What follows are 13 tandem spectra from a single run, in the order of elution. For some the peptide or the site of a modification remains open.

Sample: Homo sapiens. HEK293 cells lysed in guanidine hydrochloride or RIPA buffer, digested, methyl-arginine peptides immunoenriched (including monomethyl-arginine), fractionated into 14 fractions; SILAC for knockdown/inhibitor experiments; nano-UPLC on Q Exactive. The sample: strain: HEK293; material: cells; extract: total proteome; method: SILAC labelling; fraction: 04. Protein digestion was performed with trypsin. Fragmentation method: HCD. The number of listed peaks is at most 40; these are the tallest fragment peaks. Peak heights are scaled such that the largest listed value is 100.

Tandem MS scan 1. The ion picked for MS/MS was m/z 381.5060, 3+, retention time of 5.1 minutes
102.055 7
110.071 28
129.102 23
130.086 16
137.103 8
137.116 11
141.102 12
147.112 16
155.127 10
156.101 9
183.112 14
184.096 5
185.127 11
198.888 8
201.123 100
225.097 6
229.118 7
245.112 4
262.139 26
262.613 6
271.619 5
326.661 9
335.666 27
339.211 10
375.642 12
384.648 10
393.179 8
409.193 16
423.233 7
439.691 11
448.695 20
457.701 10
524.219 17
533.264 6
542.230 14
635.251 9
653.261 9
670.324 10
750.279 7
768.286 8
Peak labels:
147.112  y1 +K
262.139  y2 +D
533.264  y4 +RD
670.324  y5 +H
335.666  y5^2
393.179  y6^2 +D
457.701  y7^2 +E
229.118  b2 +DL
129.102  y1-H2O
130.086  y1-NH3
245.112  y2-NH3
326.661  y5-H2O^2
448.695  y7-H2O^2
201.123  a2
409.193  int(DHR)
524.219  int(DHRD)
102.055  E immonium
110.071  H immonium
ID: DLEDHRDDK, probability 99%
Molecular formula: C45H71N15O20
Precursor mass error: -3.3 ppm
Intensity explained: 64%
Source protein: Histone-lysine N-methyltransferase EZH2 (EZH2, Q15910)

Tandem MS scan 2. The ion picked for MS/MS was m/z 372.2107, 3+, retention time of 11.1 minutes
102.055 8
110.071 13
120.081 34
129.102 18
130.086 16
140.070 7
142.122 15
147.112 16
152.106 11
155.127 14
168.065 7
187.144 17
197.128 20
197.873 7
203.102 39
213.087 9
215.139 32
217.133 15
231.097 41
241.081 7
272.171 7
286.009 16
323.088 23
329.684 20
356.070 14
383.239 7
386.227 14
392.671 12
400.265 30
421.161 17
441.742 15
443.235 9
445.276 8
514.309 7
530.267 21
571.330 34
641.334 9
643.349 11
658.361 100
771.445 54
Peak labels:
147.112  y1 +K
400.265  y3 +PR
514.309  y4 +N
571.330  y5 +G
658.361  y6 +S
329.684  y6^2
771.445  y7 +L
386.227  y7^2
215.139  b2 +LT
129.102  y1-H2O
130.086  y1-NH3
383.239  y3-NH3
641.334  y6-NH3
441.742  y8-H2O^2
197.128  b2-H2O
187.144  a2
203.102  int(TE-CO)
213.087  int(TE-H2O)
231.097  int(TE)
102.055  E immonium
ID: LTELSGNPRK, probability 99%
Molecular formula: C47H83N15O16
Precursor mass error: -3.5 ppm
Intensity explained: 65%

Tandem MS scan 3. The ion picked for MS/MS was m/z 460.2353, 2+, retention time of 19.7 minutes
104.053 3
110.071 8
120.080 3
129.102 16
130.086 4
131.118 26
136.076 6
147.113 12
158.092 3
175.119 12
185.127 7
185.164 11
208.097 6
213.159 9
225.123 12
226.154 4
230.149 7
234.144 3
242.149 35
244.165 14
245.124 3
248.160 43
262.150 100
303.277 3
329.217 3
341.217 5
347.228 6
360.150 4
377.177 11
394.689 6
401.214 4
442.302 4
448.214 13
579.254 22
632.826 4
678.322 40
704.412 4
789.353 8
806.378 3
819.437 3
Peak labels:
175.119  y1 +R
262.150  y2 +S
377.177  y3 +N[+0.9840]
448.214  y4 +A
579.254  y5 +M
678.322  y6 +V
806.378  y7 +Q
242.149  b2 +LQ
341.217  b3 +V
158.092  y1-NH3
245.124  y2-NH3
360.150  y3-NH3
789.353  y7-NH3
394.689  y7-H2O^2
225.123  b2-NH3
104.053  M immonium
ID: LQVMAN[+0.9840]SR, probability 99%
Molecular formula: C37H66N12O13S
Precursor mass error: -3.5 ppm
Intensity explained: 57%
Source protein: Lysine--tRNA ligase (KARS1, Q15046)

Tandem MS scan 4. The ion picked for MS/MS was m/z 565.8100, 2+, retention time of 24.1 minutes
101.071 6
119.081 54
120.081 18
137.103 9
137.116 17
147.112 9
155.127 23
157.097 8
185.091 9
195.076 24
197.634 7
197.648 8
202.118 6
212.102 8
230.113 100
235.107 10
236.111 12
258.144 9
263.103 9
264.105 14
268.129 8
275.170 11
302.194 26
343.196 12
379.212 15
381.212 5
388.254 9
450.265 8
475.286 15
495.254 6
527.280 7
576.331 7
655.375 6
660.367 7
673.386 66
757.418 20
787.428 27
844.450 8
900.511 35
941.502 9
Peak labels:
147.112  y1 +K
275.170  y2 +Q
388.254  y3 +L
475.286  y4 +S
576.331  y5 +T
673.386  y6 +P
787.428  y7 +N
900.511  y8 +L
230.113  b2 +TQ
343.196  b3 +L
258.144  y2-NH3
655.375  y6-H2O
212.102  b2-H2O
202.118  a2
527.280  int(PTSLQ)
101.071  Q immonium
ID: TQLNPTSLQK via the M+1 peak, probability 90%
Molecular formula: C48H84N14O17
Intensity explained: 50%

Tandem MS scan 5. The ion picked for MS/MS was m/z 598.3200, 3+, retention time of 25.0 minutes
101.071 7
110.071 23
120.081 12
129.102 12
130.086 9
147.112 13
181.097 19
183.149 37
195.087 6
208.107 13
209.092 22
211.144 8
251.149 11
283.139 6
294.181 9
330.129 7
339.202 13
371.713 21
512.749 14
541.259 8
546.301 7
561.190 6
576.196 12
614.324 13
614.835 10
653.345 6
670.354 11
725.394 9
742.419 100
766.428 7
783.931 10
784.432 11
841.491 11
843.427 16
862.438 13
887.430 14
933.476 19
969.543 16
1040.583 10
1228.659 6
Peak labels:
147.112  y1 +K
546.301  y4 +RNE
742.419  y6 +PV
371.713  y6^2
841.491  y7 +V
969.543  y9 +GA
1040.583  y10 +A
1228.659  y12 +ST
614.835  y12^2
783.931  y15^2 +PIQ
129.102  y1-H2O
130.086  y1-NH3
725.394  y6-NH3
670.354  y13-NH3^2
208.107  b2-H2O
209.092  b2-NH3
862.438  b9-H2O
933.476  b10-H2O
101.071  a1
183.149  int(PI-CO)
211.144  int(PI)
339.202  int(PIQ)
784.432  y15^2 iso1
ID: QPPIQSTAGAVPVRNEK via the M+1 peak, probability 45%; Q[+0.9840]PPIQSTAGAVPVRNEK, probability 20%; QPPIQ[+0.9840]STAGAVPVRNEK, probability 20%
Source protein: Microfibrillar-associated protein 1 (MFAP1, P55081)

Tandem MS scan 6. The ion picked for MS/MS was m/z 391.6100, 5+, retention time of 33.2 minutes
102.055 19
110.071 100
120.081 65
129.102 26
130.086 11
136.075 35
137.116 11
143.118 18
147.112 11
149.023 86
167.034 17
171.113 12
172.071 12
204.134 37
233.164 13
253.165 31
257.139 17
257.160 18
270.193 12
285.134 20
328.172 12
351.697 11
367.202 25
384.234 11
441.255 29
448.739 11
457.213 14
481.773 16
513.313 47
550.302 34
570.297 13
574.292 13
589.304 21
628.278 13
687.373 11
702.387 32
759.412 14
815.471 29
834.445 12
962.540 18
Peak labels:
147.112  y1 +K
204.134  y2 +G
589.304  y5 +NRD
702.387  y6 +L
351.697  y6^2
815.471  y7 +L
962.540  y8 +F
481.773  y8^2
550.302  y9^2 +H
367.202  y9^3
270.193  b2 +IR
384.234  b3 +N
441.255  b4 +G
570.297  b5 +E
129.102  y1-H2O
130.086  y1-NH3
253.165  b2-NH3
143.118  int(GI-CO)
171.113  int(GI)
172.071  int(NG)
257.139  int(HF-CO)
285.134  int(HF)
328.172  int(RNG)
457.213  int(RNGE)
102.055  E immonium
110.071  H immonium
120.081  F immonium
ID: IRNGEN[+0.9840]GIHFLLNRDGK, probability 98%
Molecular formula: C84H136N28O26
Precursor mass error: -2.3 ppm
Intensity explained: 69%
Source protein: G-rich sequence factor 1 (GRSF1, Q12849)

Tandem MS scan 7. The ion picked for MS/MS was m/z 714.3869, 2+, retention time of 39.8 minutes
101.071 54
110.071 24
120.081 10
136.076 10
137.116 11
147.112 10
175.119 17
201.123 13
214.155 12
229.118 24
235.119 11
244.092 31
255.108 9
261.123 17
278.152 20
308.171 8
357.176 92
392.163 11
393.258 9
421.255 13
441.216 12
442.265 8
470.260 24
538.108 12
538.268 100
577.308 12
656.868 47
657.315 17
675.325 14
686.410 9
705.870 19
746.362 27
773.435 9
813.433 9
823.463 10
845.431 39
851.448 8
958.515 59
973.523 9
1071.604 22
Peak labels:
147.112  y1 +K
278.152  y2 +M
441.216  y3 +Y
538.268  y4 +P
675.325  y5 +H
746.362  y6 +A
845.431  y7 +V
958.515  y8 +L
1071.604  y9 +I
229.118  b2 +ID
357.176  b3 +Q
470.260  b4 +I
261.123  y2-NH3
201.123  a2
442.265  a4
705.870  precursor-NH3^2
235.119  int(HP)
244.092  int(DQ)
308.171  int(VAH)
392.163  int(PYM)
421.255  int(LVAH)
101.071  Q immonium
110.071  H immonium
136.076  Y immonium
ID: IDQILVAHPYMK, probability 99%
Molecular formula: C66H106N16O17S
Precursor mass error: -3.5 ppm
Intensity explained: 76%
Source protein: NEDD4-binding protein 1 (N4BP1, O75113)

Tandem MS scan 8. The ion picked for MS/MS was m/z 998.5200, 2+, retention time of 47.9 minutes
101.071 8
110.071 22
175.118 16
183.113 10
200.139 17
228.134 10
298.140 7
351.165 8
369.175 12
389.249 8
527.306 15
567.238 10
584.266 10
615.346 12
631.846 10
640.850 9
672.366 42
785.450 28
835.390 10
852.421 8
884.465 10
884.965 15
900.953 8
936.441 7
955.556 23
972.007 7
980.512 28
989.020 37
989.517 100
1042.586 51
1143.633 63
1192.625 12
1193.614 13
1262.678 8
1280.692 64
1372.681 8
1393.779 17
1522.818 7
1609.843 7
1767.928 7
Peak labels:
175.118  y1 +R
389.249  y3 +TL
615.346  y5 +PE
672.366  y6 +G
785.450  y7 +L
955.556  y9 +GI
1042.586  y10 +S
1143.633  y11 +T
1280.692  y12 +H
640.850  y12^2
1393.779  y13 +L
1522.818  y14 +E
1609.843  y15 +S
1767.928  y17 +SA
884.465  y17^2
228.134  b2 +QV
852.421  b8
1262.678  y12-H2O
631.846  y12-H2O^2
298.140  b3-NH3
369.175  b4-NH3
584.266  b6-H2O
835.390  b8-NH3
936.441  b9-NH3
101.071  a1
200.139  a2
989.020  precursor-H2O^2
989.517  precursor-NH3^2
110.071  H immonium
884.965  y17^2 iso1
ID: QVSASELHTSGILGPETLR via the M+1 peak, probability 90%
Molecular formula: C85H143N25O30
Intensity explained: 84%
Source protein: Epiplakin (EPPK1, P58107)

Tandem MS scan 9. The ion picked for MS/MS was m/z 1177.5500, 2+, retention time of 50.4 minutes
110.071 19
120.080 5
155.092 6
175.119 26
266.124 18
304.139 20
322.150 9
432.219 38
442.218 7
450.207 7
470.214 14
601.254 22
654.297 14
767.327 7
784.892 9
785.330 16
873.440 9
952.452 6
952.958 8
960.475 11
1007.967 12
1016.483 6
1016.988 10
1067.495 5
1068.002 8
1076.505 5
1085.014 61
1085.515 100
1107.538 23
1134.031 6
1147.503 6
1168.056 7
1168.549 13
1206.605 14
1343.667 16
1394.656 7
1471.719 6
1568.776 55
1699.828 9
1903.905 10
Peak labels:
175.119  y1 +R
432.219  y4 +AAD
873.440  y9
960.475  y10 +S
1107.538  y11 +F
1206.605  y12 +V
1343.667  y13 +H
1471.719  y15 +GA
1568.776  y16 +P
784.892  y16^2
1699.828  y17 +M
1903.905  y19 +GF
952.452  y19^2
1016.483  y20^2 +Q
1085.014  y21^2 +H
322.150  b3 +SPH
450.207  b4 +Q
654.297  b6 +GF
785.330  b7 +M
1147.503  b11
1007.967  y20-NH3^2
1076.505  y21-NH3^2
304.139  b3-H2O
767.327  b7-H2O
1168.056  precursor-H2O^2
1168.549  precursor-NH3^2
266.124  int(HQ)
470.214  int(HQGF)
110.071  H immonium
120.080  F immonium
952.958  y19^2 iso1
1016.988  y20^2 iso1
1085.515  y21^2 iso1
ID: SPHQGFMPGAHVFSGGVLDAADR via the M+1 peak, probability 90%
Molecular formula: C103H153N31O31S
Intensity explained: 91%
Source protein: Acyl-coenzyme A diphosphatase NUDT19 (NUDT19, A8MXV4)

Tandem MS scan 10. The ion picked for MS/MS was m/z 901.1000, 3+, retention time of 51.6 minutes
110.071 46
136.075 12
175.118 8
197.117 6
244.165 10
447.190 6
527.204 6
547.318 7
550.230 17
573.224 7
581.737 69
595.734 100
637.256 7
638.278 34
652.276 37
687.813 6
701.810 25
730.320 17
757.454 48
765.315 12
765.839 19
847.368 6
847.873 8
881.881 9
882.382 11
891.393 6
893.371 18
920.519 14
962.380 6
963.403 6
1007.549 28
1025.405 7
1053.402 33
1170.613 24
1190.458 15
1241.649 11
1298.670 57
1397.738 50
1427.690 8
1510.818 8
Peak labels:
175.118  y1 +R
547.318  y5
757.454  y7 +PI
920.519  y8 +Y
1007.549  y9 +S
1170.613  y10 +Y
1241.649  y11 +A
1298.670  y12 +G
1397.738  y13 +V
1510.818  y14 +I
637.256  b5
765.315  b6 +Q
893.371  b7 +Q
447.190  b7^2
1053.402  b8 +C[+57.0215]
527.204  b8^2
1190.458  b9 +H
595.734  b9^2
652.276  b10^2 +I
701.810  b11^2 +V
730.320  b12^2 +G
765.839  b13^2 +A
847.368  b14^2 +Y
881.881  b15-H2O^2
963.403  b16-H2O^2
1025.405  a8
110.071  H immonium
136.075  Y immonium
847.873  b14^2 iso1
882.382  b15-H2O^2 iso1
ID: DRDSYQQC[+57.0215]HIVGAYSYPIATLSR via the M+1 peak, probability 90%
Molecular formula: C117H178N34O38S
Intensity explained: 80%
Source protein: Centrosomal protein of 41 kDa (CEP41, Q9BYV8)

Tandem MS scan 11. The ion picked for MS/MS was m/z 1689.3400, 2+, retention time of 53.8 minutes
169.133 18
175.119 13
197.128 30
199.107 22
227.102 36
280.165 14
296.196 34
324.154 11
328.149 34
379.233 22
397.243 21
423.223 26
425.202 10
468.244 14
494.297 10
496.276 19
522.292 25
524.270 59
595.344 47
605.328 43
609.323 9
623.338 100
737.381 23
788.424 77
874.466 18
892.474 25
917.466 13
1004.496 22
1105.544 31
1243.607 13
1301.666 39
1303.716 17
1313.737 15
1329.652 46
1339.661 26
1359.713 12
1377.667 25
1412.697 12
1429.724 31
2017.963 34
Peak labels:
175.119  y1 +R
788.424  y7
917.466  y8 +E
1004.496  y9 +S
1105.544  y10 +T
1301.666  y12 +PV
1429.724  y13 +Q
2017.963  y19
1377.667  y26^2
199.107  b2 +TP
328.149  b3 +E
425.202  b4 +P
524.270  b5 +V
623.338  b6 +V
892.474  b9 +PTA
1359.713  b13
1412.697  y13-NH3
605.328  b6-H2O
874.466  b9-H2O
496.276  a5
595.344  a6
169.133  int(PV-CO)
197.128  int(PV)
227.102  int(PE)
296.196  int(PVV)
324.154  int(PEP)
397.243  int(VVPT)
423.223  int(PEPV)
468.244  int(PELQ)
494.297  int(PVVPT)
522.292  int(PEPVV)
609.323  int(PTAPEL)
ID: TPEPVVPTAPELQPSTSTDQPVTSEPTSQVTR via the M+1 peak, probability 90%
Molecular formula: C144H234N38O55
Intensity explained: 84%
Source protein: Mediator of DNA damage checkpoint protein 1 (MDC1, Q14676)

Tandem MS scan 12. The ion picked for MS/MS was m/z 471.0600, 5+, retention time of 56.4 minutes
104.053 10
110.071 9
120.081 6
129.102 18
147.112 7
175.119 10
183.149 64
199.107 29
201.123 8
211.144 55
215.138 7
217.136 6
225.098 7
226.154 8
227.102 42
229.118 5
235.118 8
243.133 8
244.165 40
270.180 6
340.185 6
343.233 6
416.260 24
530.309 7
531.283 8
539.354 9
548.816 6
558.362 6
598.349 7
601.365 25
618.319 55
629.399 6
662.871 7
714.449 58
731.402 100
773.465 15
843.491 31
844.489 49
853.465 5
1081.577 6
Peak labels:
147.112  y1 +K
244.165  y2 +P
343.233  y3 +V
539.354  y5 +PV
270.180  y5^2
773.465  y7 +PH
548.816  y10^2 +VSH
598.349  y11^2 +V
662.871  y12^2 +E
229.118  b2 +LD
129.102  y1-H2O
226.154  y2-H2O
340.185  b3-NH3
201.123  a2
104.053  M immonium
110.071  H immonium
ID: LDKPLTN[+0.9840]MLEVVSHPHPVVPK, probability 90%
Molecular formula: C107H175N27O30S
Precursor mass error: -3.5 ppm
Intensity explained: 21%
Source protein: A-kinase anchor protein 13 (AKAP13, Q12802)

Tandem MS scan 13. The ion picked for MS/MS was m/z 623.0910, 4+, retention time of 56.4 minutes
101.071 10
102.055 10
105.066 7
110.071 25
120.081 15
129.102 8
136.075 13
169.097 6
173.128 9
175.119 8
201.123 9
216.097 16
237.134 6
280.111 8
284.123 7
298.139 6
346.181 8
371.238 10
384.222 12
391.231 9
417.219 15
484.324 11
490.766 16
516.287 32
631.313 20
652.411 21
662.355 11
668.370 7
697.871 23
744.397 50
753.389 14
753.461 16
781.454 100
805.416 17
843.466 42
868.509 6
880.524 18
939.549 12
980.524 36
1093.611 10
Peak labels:
175.119  y1 +R
346.181  y3 +GN
417.219  y4 +A
516.287  y5 +V
631.313  y6 +D
744.397  y7 +L
843.466  y8 +V
980.524  y9 +H
490.766  y9^2
1093.611  y10 +L
662.355  y12^2 +TE
697.871  y13^2 +A
805.416  y15^2 +SQ
371.238  b3 +LTR
484.324  b4 +I
652.411  b6 +PA
781.454  b7 +E
391.231  b7^2
880.524  b8 +V
753.389  y14-NH3^2
753.461  a7
169.097  int(PA)
216.097  int(SQ)
237.134  int(HV)
298.139  int(PAE)
101.071  Q immonium
102.055  E immonium
110.071  H immonium
ID: LTRIPAEVSQATELHVLDVAGNR, probability 99%
Molecular formula: C107H181N33O35
Precursor mass error: -2.0 ppm
Intensity explained: 83%
Source protein: Leucine-rich repeat-containing protein 1 (LRRC1, Q9BTT6)